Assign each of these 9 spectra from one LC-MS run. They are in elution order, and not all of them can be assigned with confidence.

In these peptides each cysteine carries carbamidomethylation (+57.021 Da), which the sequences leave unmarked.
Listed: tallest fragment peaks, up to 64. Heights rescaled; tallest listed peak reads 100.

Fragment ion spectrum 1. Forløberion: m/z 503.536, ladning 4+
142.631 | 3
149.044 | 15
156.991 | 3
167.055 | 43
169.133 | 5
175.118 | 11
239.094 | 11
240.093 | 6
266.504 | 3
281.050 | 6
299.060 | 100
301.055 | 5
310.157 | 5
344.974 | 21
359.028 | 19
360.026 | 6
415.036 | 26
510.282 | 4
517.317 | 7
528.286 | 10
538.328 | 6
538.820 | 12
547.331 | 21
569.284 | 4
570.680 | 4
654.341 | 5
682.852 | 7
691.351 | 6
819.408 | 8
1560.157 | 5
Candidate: RVGGASYQVPVEIRPARR - 90%
Annotation: 175.118 is y1 +R; 547.331 is y9^2+; 528.286 is b6; 691.351 is b7 +Y; 819.408 is b8 +Q; 538.328 is y9-H2O^2+; 538.820 is y9-NH3^2+; 510.282 is b6-H2O

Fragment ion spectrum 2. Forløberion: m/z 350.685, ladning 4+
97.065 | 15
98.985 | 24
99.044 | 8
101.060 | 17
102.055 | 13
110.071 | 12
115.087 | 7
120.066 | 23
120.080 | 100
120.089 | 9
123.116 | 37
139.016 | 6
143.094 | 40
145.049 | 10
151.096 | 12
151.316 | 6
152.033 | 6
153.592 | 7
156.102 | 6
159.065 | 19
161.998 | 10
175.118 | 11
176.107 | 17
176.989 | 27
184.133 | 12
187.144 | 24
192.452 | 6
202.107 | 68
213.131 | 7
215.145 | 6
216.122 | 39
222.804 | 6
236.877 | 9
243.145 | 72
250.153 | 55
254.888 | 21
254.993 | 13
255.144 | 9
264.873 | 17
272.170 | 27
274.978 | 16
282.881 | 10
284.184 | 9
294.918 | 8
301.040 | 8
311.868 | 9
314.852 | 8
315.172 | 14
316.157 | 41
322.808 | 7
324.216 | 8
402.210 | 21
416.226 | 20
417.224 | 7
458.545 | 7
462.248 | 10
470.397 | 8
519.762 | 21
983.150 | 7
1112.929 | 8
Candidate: FTLDRFPNHPR - 90%
Annotation: 175.118 is y1 +R; 272.170 is y2 +P; 462.248 is y7^2+; 519.762 is y8^2+ +D; 255.144 is y2-NH3; 110.071 is immonium H; 120.080 is immonium F

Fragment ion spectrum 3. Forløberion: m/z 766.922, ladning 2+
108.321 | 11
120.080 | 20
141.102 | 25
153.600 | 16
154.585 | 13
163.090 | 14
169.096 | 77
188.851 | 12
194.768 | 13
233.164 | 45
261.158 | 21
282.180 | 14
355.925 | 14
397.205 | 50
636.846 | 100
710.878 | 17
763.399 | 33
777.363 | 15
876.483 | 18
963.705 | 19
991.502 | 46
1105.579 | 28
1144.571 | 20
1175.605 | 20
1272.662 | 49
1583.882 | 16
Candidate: IFPAIDISQSGTRK - 90%
Annotation: 763.399 is y7; 876.483 is y8 +I; 991.502 is y9 +D; 636.846 is y12^2+ +PAI; 261.158 is b2 +IF; 233.164 is a2; 282.180 is int(PAI); 397.205 is int(PAID); 120.080 is immonium F

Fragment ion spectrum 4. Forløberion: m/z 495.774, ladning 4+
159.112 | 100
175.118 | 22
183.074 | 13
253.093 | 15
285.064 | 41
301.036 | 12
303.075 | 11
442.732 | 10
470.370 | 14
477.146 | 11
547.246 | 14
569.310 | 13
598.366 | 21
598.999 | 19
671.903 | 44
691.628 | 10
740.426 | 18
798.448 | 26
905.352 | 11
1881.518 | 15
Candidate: SVAQDHFATARPVIQALR - 60%
Annotation: 175.118 is y1 +R; 598.366 is y11^2+; 671.903 is y12^2+ +F; 740.426 is y13^2+ +H; 159.112 is a2; 253.093 is int(DH)

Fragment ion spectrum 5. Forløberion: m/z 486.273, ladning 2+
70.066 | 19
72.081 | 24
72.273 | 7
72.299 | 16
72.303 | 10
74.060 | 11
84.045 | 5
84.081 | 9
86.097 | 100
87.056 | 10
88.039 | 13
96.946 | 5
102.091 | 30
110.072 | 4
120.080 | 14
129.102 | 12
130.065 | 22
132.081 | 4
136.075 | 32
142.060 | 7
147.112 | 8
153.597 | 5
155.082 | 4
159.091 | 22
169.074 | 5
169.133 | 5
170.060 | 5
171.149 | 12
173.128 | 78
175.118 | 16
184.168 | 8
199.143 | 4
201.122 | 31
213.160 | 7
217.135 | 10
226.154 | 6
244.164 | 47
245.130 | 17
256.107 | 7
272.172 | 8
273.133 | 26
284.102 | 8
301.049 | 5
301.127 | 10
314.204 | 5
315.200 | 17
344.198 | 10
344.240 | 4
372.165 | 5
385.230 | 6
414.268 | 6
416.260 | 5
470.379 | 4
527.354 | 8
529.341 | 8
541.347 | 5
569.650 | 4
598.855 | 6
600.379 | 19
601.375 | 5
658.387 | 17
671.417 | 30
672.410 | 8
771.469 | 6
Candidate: NWAALIQR - 99%
Annotation: 175.118 is y1 +R; 416.260 is y3 +IQ; 529.341 is y4 +L; 600.379 is y5 +A; 671.417 is y6 +A; 301.127 is b2 +NW; 372.165 is b3 +A; 284.102 is b2-NH3; 87.056 is a1; 273.133 is a2; 84.045 is immonium Q-NH3; 86.097 is immonium L/I; 159.091 is immonium W
Likely co-fragmented peptide: SLIMIVAPK [z=2] - 147.112 is y1; 201.122 is b2; 244.164 is y2; 314.204 is b3; 315.200 is y3; 414.268 is y4; 527.354 is y5

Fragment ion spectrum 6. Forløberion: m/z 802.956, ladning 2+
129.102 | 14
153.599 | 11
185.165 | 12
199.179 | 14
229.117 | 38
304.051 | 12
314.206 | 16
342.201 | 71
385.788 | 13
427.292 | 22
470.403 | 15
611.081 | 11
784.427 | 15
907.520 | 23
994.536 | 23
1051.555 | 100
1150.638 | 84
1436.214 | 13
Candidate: LDLIVGSGGILSHAPR - 90%
Annotation: 907.520 is y9; 994.536 is y10 +S; 1051.555 is y11 +G; 1150.638 is y12 +V; 229.117 is b2 +LD; 342.201 is b3 +L; 314.206 is a3

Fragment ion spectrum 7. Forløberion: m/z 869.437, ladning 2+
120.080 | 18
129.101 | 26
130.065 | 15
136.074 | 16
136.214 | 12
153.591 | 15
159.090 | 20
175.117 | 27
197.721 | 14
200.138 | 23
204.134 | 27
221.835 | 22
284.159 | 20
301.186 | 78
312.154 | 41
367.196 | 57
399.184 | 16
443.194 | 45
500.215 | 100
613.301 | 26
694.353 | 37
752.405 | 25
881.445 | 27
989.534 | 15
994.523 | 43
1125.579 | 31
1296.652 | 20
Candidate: (-17.03)-QSIMGLMLESNLHPGK - 99%
Annotation: 204.134 is y2 +GK; 301.186 is y3 +P; 752.405 is y7; 881.445 is y8 +E; 994.523 is y9 +L; 1125.579 is y10 +M; 312.154 is b3 +(-17.03)-QSI; 443.194 is b4 +M; 500.215 is b5 +G; 613.301 is b6 +L; 129.101 is y1-H2O; 284.159 is a3

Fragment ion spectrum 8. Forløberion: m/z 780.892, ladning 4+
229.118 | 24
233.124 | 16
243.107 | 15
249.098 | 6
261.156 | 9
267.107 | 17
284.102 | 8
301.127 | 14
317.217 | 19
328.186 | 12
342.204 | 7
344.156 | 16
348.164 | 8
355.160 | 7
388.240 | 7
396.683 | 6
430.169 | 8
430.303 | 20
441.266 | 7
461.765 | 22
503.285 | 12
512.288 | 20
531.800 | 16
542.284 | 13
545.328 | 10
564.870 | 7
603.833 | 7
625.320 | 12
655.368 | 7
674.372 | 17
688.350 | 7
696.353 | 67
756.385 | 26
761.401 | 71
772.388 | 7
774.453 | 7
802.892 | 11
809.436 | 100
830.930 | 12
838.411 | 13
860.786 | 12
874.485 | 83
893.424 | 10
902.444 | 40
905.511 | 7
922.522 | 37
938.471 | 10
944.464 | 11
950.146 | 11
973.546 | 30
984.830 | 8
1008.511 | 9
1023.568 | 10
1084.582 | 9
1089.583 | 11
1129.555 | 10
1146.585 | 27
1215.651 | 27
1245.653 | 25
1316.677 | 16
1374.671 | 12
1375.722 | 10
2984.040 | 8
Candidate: NGTGPDFREFVLIYHEVGDEAFRPLNK - 90%
Annotation: 261.156 is y2 +NK; 774.453 is y6; 1089.583 is y9 +DEA; 1146.585 is y10 +G; 1245.653 is y11 +V; 756.385 is y13^2+ +HE; 950.146 is y24^3+; 938.471 is b16^2+; 1129.555 is y10-NH3

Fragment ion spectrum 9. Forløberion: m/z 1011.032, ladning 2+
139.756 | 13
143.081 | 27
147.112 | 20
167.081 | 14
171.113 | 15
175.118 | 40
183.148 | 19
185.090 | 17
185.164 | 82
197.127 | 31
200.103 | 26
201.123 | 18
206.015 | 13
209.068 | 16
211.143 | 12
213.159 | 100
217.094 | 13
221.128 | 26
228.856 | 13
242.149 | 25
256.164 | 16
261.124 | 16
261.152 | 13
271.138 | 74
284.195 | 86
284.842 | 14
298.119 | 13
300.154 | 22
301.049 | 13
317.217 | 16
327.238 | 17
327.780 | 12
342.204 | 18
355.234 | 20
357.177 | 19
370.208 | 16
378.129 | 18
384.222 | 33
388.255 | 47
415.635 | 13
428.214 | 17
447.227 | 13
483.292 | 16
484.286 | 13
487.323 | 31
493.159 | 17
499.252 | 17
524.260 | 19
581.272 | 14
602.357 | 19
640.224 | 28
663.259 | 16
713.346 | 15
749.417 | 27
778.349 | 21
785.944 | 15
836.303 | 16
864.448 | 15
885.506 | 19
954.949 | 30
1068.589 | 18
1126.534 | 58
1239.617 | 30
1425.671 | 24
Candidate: IVAAQIDAIFDDFDVAAVK - 99%
Annotation: 147.112 is y1 +K; 317.217 is y3 +AV; 388.255 is y4 +A; 487.323 is y5 +V; 602.357 is y6 +D; 749.417 is y7 +F; 864.448 is y8 +D; 1126.534 is y10 +FD; 1239.617 is y11 +I; 1425.671 is y13 +DA; 713.346 is y13^2+; 213.159 is b2 +IV; 284.195 is b3 +A; 355.234 is b4 +A; 483.292 is b5 +Q; 185.164 is a2; 327.238 is a4; 242.149 is int(VAA); 271.138 is int(AAQ); 300.154 is int(IDA); 357.177 is int(QID); 370.208 is int(VAAQ); 378.129 is int(FDD); 384.222 is int(AAQI); 428.214 is int(AQID); 493.159 is int(DDFD)

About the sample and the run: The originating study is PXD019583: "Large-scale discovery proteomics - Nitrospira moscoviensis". The sample analysed here came from Nitrospira moscoviensis. Recorded for this sample: run type: fraction series; strain: M-1; genome: NZ_CP011801.1; material: cells; medium: NOB mineral salts medium with nitrite; setting: membrane bioreactor, steady state; extract: soluble protein fraction, high pH reversed-phase fractionated; fraction: high pH fraction 7. Proteolysis was carried out with trypsin. Tandem mass spectra were obtained on Q Exactive.